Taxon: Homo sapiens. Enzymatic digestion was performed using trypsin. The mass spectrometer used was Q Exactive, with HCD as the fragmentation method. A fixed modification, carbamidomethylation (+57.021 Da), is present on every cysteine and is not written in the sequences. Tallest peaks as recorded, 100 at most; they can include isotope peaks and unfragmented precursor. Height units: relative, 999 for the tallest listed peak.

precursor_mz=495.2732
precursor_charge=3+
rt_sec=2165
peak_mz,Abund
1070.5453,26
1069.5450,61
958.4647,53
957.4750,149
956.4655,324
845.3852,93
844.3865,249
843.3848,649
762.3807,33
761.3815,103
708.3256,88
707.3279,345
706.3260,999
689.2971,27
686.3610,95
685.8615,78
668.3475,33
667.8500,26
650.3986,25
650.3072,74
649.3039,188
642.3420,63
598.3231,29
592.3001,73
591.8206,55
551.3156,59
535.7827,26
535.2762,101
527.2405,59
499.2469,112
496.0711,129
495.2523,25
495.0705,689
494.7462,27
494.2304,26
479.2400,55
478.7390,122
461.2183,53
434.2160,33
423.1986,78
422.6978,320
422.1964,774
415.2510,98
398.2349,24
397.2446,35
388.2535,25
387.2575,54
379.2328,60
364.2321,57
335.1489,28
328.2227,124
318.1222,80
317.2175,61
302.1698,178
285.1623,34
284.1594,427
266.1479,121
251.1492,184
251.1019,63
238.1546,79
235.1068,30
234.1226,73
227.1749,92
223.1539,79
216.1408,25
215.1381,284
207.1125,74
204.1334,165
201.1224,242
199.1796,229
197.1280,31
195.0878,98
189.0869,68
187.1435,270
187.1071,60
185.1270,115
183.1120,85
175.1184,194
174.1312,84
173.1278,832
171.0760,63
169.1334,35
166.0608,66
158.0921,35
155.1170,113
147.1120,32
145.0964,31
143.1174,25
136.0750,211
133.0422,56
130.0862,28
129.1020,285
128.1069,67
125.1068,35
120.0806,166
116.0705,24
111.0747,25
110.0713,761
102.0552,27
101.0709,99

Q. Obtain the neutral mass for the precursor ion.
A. Applying (m/z − 1.00728) × 3 yields 1482.798 Da.

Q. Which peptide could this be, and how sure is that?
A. LSTLILHGGGTVCR (near certain, 99%)

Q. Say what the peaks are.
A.
  706.33 y7
  173.13 a2
  422.20 y8 2+
  110.07 immonium H
  843.38 y8
  284.16 b3-H2O
  707.33 y7 iso1
  956.47 y9
  422.70 y8 2+ iso1
  215.14 TL internal
  187.14 TL-CO internal
  844.39 y8 iso1
  201.12 b2
  199.18 LI-CO internal
  175.12 y1
  649.30 y6
  251.15 LH internal
  302.17 b3
  957.48 y9 iso1
  328.22 TLI internal
  478.74 y9 2+
  535.28 y10 2+
  195.09 HG internal
  415.25 b4
  686.36 y13 2+ iso1
  845.39 y8 iso2
  227.17 LI internal
  708.33 y7 iso2
  183.11 b2-H2O
  174.13 a2 iso1
  318.12 y2-NH3
  223.15 LH-CO internal
  685.86 y13 2+
  423.20 y8 2+ iso2
  650.31 y6 iso1
  189.09 ST internal
  642.34 y12 2+
  171.08 ST-H2O internal
  1069.55 y10
  364.23 ILH internal
  133.04 immonium C(cam)
  479.24 y9 2+ iso1
  591.82 y11 2+
  387.26 a4
  158.09 y1-NH3
  397.24 b4-H2O
  285.16 b3-H2O iso1
  434.22 y3
  197.13 TL-H2O internal
  335.15 y2
  689.30 y7-NH3
  535.78 y10 2+ iso1
  1070.55 y10 iso1
  111.07 immonium H iso1
  216.14 TL internal iso1